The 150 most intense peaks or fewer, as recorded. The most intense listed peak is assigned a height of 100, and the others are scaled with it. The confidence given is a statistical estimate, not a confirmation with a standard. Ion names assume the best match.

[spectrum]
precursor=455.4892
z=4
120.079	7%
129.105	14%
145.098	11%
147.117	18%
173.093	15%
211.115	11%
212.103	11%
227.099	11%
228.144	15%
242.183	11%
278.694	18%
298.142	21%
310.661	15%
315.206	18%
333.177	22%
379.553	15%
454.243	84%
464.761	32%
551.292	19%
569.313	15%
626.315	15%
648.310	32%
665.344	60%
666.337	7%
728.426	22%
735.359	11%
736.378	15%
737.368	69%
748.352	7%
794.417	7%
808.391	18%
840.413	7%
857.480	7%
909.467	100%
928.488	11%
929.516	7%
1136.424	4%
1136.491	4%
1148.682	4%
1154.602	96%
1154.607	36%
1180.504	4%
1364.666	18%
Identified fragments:
m/z 315.21: y3 +PAK
m/z 278.69: y5 2+ +LK
m/z 728.43: y7 +GD
m/z 857.48: y8 +E
m/z 464.76: y9 2+ +A
m/z 1154.61: y11 +PE
m/z 228.14: b2 +AR
m/z 551.29: b5 +PEP
m/z 665.34: b6 +N
m/z 333.18: b6 2+
m/z 626.32: y12-NH3 2+
m/z 648.31: b6-NH3
m/z 298.14: internal PEA
Leading candidate: ARPEPNPEAEGDLKPAK (very strong)
Chemical formula: C78H127N23O27 | Monoisotopic mass: 1817.9272 Da | Matched intensity: 34% | Bonds covered: 8 of 16 | Observed mass: 1817.928 Da | Order not fixed by the main ion series: A1-R2, P3-P5, P7-E8, G11-D12, L13-K14, P15-K17

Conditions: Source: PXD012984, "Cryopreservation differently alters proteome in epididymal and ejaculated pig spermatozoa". The biological source of the sample is Sus scrofa domesticus. Recorded for this sample: material: spermatozoa. Proteins were proteolysed with trypsin. Instrument = TripleTOF 5600.